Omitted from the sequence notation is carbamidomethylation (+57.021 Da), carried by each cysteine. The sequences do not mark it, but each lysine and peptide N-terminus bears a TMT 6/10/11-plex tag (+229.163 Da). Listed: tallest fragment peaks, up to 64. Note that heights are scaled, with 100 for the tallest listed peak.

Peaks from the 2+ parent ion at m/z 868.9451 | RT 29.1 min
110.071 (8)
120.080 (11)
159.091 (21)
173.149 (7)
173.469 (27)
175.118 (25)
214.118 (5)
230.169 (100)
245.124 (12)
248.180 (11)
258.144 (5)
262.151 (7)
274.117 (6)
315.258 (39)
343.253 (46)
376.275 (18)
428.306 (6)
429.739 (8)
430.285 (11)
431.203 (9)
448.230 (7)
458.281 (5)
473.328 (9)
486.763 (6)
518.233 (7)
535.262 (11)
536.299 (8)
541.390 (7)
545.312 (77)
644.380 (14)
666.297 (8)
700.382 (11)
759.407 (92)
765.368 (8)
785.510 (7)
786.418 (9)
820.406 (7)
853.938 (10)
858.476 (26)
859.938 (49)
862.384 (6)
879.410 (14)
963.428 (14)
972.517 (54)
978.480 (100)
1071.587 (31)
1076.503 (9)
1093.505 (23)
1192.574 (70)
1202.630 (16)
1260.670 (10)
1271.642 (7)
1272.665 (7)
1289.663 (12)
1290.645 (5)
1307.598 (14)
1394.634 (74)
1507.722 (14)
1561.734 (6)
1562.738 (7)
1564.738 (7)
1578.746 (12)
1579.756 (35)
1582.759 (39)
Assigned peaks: 175.12 (y1 +R) | 262.15 (y2 +S) | 448.23 (y3 +W) | 535.26 (y4 +S) | 666.30 (y5 +M) | 765.37 (y6 +V) | 879.41 (y7 +N) | 978.48 (y8 +V) | 1093.51 (y9 +D) | 1192.57 (y10 +V) | 1307.60 (y11 +D) | 1394.63 (y12 +S) | 343.25 (b1 +I) | 430.29 (b2 +S) | 545.31 (b3 +D) | 644.38 (b4 +V) | 759.41 (b5 +D) | 858.48 (b6 +V) | 972.52 (b7 +N) | 1071.59 (b8 +V) | 1202.63 (b9 +M) | 1289.66 (b10 +S) | 245.12 (y2-NH3) | 431.20 (y3-NH3) | 518.23 (y4-NH3) | 862.38 (y7-NH3) | 1271.64 (b10-H2O) | 315.26 (a1) | 859.94 (precursor-H2O²⁺) | 214.12 (VN internal) | 274.12 (SW internal) | 159.09 (imm. W) | 230.17 (whole tag)
First choice: ISDVDVNVMSWSR
Estimated confidence: 99%
PTMs: only the fixed ones
Elemental formula: C72[13C]4H122N19[15N]O24S
Mass error: -0.6 ppm
Backbone bonds with an ion: 12 of 12
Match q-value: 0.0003
Species: Chaetomium thermophilum
Precursor neutral mass: 1735.876 Da

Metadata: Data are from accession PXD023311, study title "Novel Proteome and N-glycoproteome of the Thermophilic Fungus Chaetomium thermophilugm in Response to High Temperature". This sample is of Thermochaetoides thermophila origin. Sample conditions: strain: CGMCC 3.17990; material: mycelium; medium: CCM medium; time: 3 days growth; temperature: 30, 50 and 55 °C mixed in one TMT set; fraction: 7. The proteins had been digested by trypsin. The fragmentation method was HCD, and the measurements were made on Q Exactive Plus.